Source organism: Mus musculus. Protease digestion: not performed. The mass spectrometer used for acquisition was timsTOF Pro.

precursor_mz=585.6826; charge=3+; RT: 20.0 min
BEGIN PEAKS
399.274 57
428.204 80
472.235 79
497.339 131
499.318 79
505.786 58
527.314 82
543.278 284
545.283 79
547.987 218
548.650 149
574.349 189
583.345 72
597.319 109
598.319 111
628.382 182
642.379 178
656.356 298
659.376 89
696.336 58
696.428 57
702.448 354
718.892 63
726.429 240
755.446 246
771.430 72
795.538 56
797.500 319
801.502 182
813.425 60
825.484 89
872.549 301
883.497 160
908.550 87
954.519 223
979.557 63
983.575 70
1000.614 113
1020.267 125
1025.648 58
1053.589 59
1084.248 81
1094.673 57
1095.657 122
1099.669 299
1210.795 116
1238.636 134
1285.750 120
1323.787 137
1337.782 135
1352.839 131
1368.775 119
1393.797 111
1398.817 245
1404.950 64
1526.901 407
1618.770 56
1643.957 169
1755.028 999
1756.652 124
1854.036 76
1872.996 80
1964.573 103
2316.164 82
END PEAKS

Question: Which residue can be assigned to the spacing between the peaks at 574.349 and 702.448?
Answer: Peak-to-peak difference 128.099; matches lysine (K), residue mass 128.095.

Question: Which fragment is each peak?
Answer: 1755.03 [p], 1526.90 [y15], 702.45 [y7], 872.55 [y9], 1099.67 [y11], 656.36 [b6], 543.28 [b5], 755.45 [y15-NH3²⁺], 1398.82 [y14], 954.52 [b9], 547.99 [y16³⁺], 574.35 [y6], 801.50 [y8], 883.50 [b8], 1000.61 [y10], 472.24 [b4], 499.32 [y5-H2O], 983.58 [y10-NH3], 1053.59 [b10]

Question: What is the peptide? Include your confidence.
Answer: IDKDAIVQAVKGLVTKG (confidence 99%)